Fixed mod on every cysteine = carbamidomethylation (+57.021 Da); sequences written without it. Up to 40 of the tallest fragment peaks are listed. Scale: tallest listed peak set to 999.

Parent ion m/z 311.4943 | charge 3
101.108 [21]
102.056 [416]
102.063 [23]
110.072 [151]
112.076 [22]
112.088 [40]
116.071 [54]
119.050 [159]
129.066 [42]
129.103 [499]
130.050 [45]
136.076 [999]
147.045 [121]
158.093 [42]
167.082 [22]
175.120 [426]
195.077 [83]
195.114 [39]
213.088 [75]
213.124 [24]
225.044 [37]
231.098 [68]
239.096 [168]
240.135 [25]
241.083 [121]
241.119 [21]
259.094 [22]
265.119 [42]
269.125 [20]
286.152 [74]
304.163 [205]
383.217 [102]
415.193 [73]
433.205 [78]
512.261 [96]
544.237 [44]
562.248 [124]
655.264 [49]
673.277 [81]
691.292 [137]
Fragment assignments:
101.11 → a1
102.06 → Imm-E
112.09 → Imm-R-NH3
158.09 → y1-NH3
175.12 → y1
240.14 → b2-H2O
241.12 → b2-NH3
286.15 → y2-H2O
304.16 → y2
415.19 → y3-H2O
433.21 → y3
544.24 → y4-H2O
562.25 → y4
Best hit: KELEEER, probability 0.75 or LKEEEER, probability 0.25
Measured neutral mass: 931.461 Da

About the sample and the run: In terms of species, the sample is from Homo sapiens. Recorded for this sample: strain: HEK293T; material: cell lysate; genotype: transient expression of GFP-TLNRD1; treatment: GFP-TLNRD1 bait; medium: DMEM with 10% fetal bovine serum; extract: GFP-Trap pulldown. The sample was digested using trypsin. These are HCD spectra acquired on Orbitrap Fusion Lumos.